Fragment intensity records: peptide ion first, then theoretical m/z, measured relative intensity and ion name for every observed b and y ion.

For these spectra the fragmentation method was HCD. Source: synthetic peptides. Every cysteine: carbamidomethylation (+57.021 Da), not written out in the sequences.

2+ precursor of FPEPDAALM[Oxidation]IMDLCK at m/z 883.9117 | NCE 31
1393.652   44 (y12)
1347.596   8 (b12)
1296.600   8 (y11)
1181.573   17 (y10)
1110.536   17 (y9)
1101.529   3 (b10)
1039.498   24 (y8)
988.444   12 (b9)
926.414   23 (y7)
841.409   12 (b8)
810.378   11 (y14 2+)
779.379   33 (y6)
697.330   48 (y12 2+)
666.295   34 (y5)
657.288   4 (b6)
586.251   11 (b5)
535.254   28 (y4)
420.228   33 (y3)
374.171   70 (b3)
307.143   58 (y2)
245.128   100 (b2)
147.113   23 (y1)

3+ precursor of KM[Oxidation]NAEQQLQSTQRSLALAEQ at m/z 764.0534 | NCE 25
1072.542   71 (b19 2+)
1008.011   76 (y18 2+)
972.502   90 (b17 2+)
915.960   67 (b16 2+)
880.441   29 (b15 2+)
846.377   5 (b7)
823.899   5 (b14 2+)
780.383   10 (b13 2+)
531.277   5 (y5)
460.240   10 (y4)
423.692   5 (b7 2+)
347.156   29 (y3)
276.119   29 (y2)
147.076   100 (y1)

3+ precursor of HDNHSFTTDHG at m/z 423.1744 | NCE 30
764.321   24 (y7)
677.289   42 (y6)
591.227   14 (b5)
565.729   8 (y10 2+)
530.221   71 (y5)
528.213   30 (b9 2+)
508.215   5 (y9 2+)
504.195   32 (b4)
470.699   3 (b8 2+)
451.194   9 (y8 2+)
429.173   27 (y4)
420.175   8 (b7 2+)
369.651   15 (b6 2+)
367.136   45 (b3)
328.125   27 (y3)
296.117   71 (b5 2+)
253.093   53 (b2)
252.601   100 (b4 2+)
213.098   79 (y2)

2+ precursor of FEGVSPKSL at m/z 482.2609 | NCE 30
832.420   2 (b8)
816.446   20 (y8)
687.404   100 (y7)
630.382   5 (y6)
531.314   43 (y5)
520.240   1 (b5)
444.282   50 (y4)
433.208   3 (b4)
347.229   10 (y3)
334.140   23 (b3)
277.118   54 (b2)
219.134   7 (y2)
132.102   3 (y1)